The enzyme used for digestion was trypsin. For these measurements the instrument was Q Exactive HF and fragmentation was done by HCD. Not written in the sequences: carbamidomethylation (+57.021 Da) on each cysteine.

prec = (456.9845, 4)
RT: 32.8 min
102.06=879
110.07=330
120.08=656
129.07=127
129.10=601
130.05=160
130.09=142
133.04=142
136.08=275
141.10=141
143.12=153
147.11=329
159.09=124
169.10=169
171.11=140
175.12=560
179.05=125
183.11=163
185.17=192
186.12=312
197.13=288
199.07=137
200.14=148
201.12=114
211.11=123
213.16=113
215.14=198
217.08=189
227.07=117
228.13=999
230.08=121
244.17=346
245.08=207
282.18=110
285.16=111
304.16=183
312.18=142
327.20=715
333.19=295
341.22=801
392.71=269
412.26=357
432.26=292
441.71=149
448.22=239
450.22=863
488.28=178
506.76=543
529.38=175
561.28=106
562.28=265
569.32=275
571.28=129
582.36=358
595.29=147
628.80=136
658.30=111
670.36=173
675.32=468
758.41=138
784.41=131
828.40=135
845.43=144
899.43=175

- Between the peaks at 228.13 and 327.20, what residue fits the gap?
  Gap 99.07: valine (V), residue mass 99.07.

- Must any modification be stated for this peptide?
  None to report.

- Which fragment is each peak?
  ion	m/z
y1	175.12
y2	304.16
y3	432.26
y4	569.32
y4^2	285.16
y5	670.36
y6	784.41
y6^2	392.71
y7	899.43
y7^2	450.22
y8^2	506.76
y9^2	571.28
y10^2	628.80
b2	228.13
b3	327.20
y7-NH3^2	441.71
y9-H2O^2	562.28
b2-NH3	211.11
a2	200.14
imm E	102.06
imm H	110.07

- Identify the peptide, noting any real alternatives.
    LNVLEDELDNTHKER (99%)